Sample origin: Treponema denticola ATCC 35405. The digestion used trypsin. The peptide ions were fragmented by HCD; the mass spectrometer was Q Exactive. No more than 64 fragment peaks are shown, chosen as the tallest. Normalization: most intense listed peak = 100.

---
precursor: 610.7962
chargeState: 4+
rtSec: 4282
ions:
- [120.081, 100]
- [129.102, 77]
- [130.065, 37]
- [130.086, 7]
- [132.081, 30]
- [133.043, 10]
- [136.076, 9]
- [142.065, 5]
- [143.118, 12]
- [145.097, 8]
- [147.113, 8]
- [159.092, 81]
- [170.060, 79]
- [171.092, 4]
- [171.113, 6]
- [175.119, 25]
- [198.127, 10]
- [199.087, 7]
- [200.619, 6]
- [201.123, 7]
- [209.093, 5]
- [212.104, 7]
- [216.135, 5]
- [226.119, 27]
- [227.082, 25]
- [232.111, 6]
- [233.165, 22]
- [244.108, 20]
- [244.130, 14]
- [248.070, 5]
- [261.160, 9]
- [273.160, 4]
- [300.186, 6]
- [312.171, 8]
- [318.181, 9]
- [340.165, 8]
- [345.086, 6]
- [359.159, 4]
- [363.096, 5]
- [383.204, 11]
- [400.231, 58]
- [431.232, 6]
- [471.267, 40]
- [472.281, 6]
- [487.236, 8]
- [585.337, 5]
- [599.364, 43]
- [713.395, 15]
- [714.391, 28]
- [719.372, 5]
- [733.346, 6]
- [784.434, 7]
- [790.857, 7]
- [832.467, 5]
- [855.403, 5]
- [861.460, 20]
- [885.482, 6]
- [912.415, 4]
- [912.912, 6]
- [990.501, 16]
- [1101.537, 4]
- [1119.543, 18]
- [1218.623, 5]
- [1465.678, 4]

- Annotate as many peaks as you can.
  175.119 → y1
400.231 → y3
200.619 → y3²⁺
471.267 → y4
599.364 → y5
300.186 → y5²⁺
714.391 → y6
861.460 → y7
431.232 → y7²⁺
990.501 → y8
1119.543 → y9
1218.623 → y10
1465.678 → y12
733.346 → y12²⁺
790.857 → y13²⁺
912.415 → y15²⁺
244.108 → b2
383.204 → y3-NH3
487.236 → y8-NH3²⁺
1101.537 → y9-H2O
143.118 → int GL-CO
171.113 → int GL
226.119 → int PQ
233.165 → int LF-CO
244.130 → int DK
248.070 → int SC(cam)
261.160 → int LF
318.181 → int GLF
345.086 → int DSC(cam)-H2O
359.159 → int DKD
363.096 → int DSC(cam)
120.081 → imm. F
133.043 → imm. C(cam)
159.092 → imm. W
912.912 → y15²⁺+i

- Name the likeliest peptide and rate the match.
  WGLFLDKDSC(cam)VEEFDKAPQR - 99%
Probable co-eluting peptide: SKLFNELITAGANPNLK, charge 3, m/z 610.68; its peaks: y1 147.113, b2 216.135, y5 585.337, y7 713.395, b6 719.372, y8 784.434, y9 885.482